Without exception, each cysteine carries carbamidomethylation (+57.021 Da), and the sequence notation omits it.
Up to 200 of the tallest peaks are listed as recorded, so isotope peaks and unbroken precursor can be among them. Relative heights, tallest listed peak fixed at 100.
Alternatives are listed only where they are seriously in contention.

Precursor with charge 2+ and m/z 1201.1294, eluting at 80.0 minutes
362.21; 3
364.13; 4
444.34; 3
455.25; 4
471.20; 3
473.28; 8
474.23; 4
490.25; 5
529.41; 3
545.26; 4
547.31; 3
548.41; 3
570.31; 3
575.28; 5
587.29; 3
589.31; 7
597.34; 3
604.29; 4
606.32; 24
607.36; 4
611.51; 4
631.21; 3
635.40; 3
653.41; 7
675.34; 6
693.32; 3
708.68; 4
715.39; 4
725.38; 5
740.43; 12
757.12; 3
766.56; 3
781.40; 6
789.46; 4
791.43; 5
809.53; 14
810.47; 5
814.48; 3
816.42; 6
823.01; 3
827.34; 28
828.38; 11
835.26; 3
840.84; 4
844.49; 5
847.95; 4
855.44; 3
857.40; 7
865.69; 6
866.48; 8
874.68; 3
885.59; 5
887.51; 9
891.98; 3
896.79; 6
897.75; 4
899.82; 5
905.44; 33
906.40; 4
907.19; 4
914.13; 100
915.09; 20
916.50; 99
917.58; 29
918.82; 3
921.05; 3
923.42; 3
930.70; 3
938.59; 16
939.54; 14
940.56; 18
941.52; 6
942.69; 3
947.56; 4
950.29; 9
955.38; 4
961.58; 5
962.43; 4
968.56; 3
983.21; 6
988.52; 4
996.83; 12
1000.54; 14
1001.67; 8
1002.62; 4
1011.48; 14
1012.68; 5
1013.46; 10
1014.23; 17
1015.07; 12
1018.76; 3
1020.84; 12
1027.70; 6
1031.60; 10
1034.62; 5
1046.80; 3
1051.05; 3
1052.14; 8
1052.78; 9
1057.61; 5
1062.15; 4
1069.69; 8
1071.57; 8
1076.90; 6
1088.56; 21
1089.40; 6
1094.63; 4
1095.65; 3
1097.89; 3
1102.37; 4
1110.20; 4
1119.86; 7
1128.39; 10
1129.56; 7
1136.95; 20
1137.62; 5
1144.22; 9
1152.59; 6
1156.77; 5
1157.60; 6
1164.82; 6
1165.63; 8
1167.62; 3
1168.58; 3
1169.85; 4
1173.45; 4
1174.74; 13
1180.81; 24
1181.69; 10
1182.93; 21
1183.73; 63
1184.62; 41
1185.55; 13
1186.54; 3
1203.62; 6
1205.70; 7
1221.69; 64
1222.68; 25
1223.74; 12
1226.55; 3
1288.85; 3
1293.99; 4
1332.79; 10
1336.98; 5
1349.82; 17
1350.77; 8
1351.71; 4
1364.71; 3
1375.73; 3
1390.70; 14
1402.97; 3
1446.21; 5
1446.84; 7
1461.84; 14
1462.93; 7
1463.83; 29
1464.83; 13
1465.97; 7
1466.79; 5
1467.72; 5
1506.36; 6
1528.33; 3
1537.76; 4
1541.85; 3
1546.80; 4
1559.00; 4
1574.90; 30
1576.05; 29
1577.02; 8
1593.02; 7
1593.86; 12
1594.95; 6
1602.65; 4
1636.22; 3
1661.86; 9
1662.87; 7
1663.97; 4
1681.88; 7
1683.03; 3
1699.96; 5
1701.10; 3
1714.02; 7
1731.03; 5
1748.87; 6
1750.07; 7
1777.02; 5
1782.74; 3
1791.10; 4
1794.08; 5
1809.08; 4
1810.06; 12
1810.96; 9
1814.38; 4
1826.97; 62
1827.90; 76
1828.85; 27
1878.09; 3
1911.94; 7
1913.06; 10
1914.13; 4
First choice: VFQSLPHENKPLALSSYQTNK
ID confidence: confident, 99%
Molecular formula: C108H169N29O33 | Calculated monoisotopic mass: 2400.2438 Da | Matched intensity: 37% | Bonds covered: 13 of 20 | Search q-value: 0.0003 | Species: Canis lupus | Measured neutral mass: 2400.244 Da
Ion assignments: y3 at 362.21, y4 at 490.25, y5 at 653.41, y6 at 740.43, y7 at 827.34, y8 at 940.56, y9 at 1011.48, y11 at 1221.69, y12 at 1349.82, y13 at 1463.83, y16 at 1826.97, y16²⁺ at 914.13, y18²⁺ at 1014.23, b5 at 575.28, b7 at 809.53, b8 at 938.59, b12 at 1390.70, b13 at 1461.84, b14 at 1574.90, b15 at 1661.86, b17 at 1911.94, y4-NH3 at 473.28, y5-H2O at 635.40, y12-NH3 at 1332.79, y13-NH3 at 1446.84, b4-H2O at 444.34, b7-H2O at 791.43, b9-H2O at 1034.62, b16-H2O at 1731.03, y7 iso1 at 828.38, y8 iso1 at 941.52, y9 iso1 at 1012.68, y11 iso1 at 1222.68, y12 iso1 at 1350.77, b13 iso1 at 1462.93, y13 iso1 at 1464.83, b14 iso1 at 1576.05, b15 iso1 at 1662.87, y16 iso1 at 1827.90

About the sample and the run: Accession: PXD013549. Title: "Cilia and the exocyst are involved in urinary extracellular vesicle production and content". The sample was taken from Canis lupus familiaris. The sample: strain: MDCK; material: extracellular vesicles from conditioned medium; medium: MEM with 5% exosome-depleted FBS; extract: ultracentrifugation pellet, tryptic digest. Digestion of the proteins employed trypsin. Tandem mass spectra were obtained on LTQ Orbitrap Elite. The fragment scans are low resolution (about ±0.5 m/z).